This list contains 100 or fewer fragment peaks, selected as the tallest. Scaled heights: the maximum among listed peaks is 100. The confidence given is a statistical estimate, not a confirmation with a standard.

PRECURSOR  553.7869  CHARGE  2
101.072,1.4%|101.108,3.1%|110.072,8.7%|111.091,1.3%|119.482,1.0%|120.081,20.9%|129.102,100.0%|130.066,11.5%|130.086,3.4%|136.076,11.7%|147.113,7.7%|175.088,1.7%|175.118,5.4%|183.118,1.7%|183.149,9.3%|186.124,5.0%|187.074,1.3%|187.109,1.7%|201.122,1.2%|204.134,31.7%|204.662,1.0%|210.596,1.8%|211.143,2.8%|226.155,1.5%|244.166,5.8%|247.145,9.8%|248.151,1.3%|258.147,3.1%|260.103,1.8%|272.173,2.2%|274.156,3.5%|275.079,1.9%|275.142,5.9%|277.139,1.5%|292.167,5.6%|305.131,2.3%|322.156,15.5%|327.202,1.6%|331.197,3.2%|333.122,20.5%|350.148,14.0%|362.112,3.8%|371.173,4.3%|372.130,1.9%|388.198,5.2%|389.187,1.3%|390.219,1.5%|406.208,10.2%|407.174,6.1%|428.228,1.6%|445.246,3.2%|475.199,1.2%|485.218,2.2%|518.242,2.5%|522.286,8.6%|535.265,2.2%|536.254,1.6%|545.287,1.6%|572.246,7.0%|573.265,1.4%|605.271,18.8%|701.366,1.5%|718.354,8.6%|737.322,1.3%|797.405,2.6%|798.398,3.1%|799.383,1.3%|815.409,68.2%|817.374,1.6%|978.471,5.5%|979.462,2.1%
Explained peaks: [(101.11, "a1"), (129.10, "y1-18"), (130.09, "y1-17"), (136.08, "Y immonium"), (147.11, "y1"), (226.16, "y2-18"), (244.17, "y2"), (274.16, "b2-18"), (275.14, "b2-17"), (292.17, "b2"), (331.20, "y3"), (362.11, "int. C[Carbamidomethyl]NS"), (371.17, "int. PIC[Carbamidomethyl]"), (445.25, "y4"), (475.20, "int. IC[Carbamidomethyl]NS"), (485.22, "int. PIC[Carbamidomethyl]N"), (572.25, "int. PIC[Carbamidomethyl]NS"), (605.27, "y5"), (718.35, "y6"), (797.41, "y7-18"), (815.41, "y7"), (978.47, "y8")]
Ranked matches:
- KYPIC[Carbamidomethyl]NSPK, probability 99%
Mods: carbamidomethylation on C5; Formula: C49H79N13O14S; Mass error: +0.2 ppm; Bonds covered: 8 of 8; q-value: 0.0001; From protein: Receptor-type tyrosine-protein phosphatase zeta (Ptprz1, Q62656); Position in protein: 52-60; Precursor neutral mass: 1105.559 Da

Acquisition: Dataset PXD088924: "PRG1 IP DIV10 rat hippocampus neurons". The material is from Rattus norvegicus. Recorded for this sample: material: primary hippocampal neurons, immunoprecipitate; time: 10 days in vitro. The digesting enzyme was trypsin. Mass spectrometer used: Q Exactive HF-X. Charge deconvolution was applied to those fragments whose charge was readable.